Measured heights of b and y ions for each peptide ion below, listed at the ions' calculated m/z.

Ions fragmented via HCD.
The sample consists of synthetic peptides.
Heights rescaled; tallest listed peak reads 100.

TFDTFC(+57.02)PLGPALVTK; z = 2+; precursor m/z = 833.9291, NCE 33
147.113 10 y1
248.160 21 y2
249.123 36 b2
347.229 15 y3
364.150 37 b3
448.284 1 y9++
460.313 8 y4
465.198 16 b4
528.299 3 y10++
612.266 4 b5
628.403 25 y6
685.424 43 y7
798.508 8 y8
895.561 100 y9
1055.592 43 y10
1202.660 13 y11
1303.708 6 y12
1418.735 11 y13

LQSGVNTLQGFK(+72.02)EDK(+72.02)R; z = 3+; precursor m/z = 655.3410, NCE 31
175.119 100 y1
242.150 22 b2
310.156 3 y4++
329.182 3 b3
375.235 87 y2
386.203 8 b4
410.214 12 y5++
483.748 9 y6++
485.272 10 b5
490.262 24 y3
576.288 3 y8++
599.315 9 b6
619.305 73 y4
632.830 3 y9++
683.354 16 y10++
700.362 23 b7
795.394 21 b14++
818.420 5 y13++
819.421 49 y5
966.489 17 y6
1023.511 92 y7
1145.595 1 b11
1151.569 32 y8
1264.653 3 y9
1365.701 1 y10

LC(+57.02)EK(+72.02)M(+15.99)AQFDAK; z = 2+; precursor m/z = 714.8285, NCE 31
147.113 78 y1
218.150 100 y2
333.177 58 y3
480.245 70 y4
513.750 6 y8++
578.271 3 y9++
603.281 2 b4
608.304 29 y5
679.341 78 y6
826.376 70 y7
1026.492 44 y8
1155.535 66 y9

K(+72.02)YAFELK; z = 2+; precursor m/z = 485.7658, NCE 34
147.113 90 y1
260.197 75 y2
364.187 27 b2
389.239 18 y3
435.224 42 b3
536.308 29 y4
582.292 6 b4
607.345 100 y5
711.335 4 b5
770.408 73 y6